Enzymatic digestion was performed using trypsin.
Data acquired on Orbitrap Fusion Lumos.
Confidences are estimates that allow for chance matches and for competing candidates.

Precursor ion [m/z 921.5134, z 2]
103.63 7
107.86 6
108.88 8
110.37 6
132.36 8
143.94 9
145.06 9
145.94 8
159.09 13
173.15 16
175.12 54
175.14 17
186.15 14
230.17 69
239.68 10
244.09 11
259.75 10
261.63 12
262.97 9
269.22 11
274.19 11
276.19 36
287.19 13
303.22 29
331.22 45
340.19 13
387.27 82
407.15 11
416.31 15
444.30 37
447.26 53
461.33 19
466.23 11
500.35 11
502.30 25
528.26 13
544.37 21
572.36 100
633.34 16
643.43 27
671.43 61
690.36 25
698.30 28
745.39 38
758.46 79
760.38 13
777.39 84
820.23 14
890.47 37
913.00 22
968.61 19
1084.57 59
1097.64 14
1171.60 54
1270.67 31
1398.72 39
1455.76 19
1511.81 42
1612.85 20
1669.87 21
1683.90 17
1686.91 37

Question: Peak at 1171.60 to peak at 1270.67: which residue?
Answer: The separation is 99.07, consistent with valine (V) at residue mass 99.07.

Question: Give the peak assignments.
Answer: 175.12: y1 | 230.17: whole tag | 244.09: int(EN) | 274.19: y2 | 303.22: a1 | 331.22: b1 | 340.19: int(PLE) | 387.27: y3 | 416.31: a2 | 444.30: b2 | 502.30: y4 | 544.37: a3 | 572.36: b3 | 643.43: a4 | 671.43: b4 | 698.30: int(PLENED) | 745.39: y6 | 758.46: b5 | 913.00: precursor-NH3^2 | 968.61: b7 | 1084.57: y9 | 1097.64: b8 | 1171.60: y10 | 1270.67: y11 | 1398.72: y12 | 1455.76: b11 | 1511.81: y13

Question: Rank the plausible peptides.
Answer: (+229.16)-TLQVSPLENEDLVR - very high

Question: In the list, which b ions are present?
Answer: b1, b2, b3, b4, b5, b7, b8 and b11.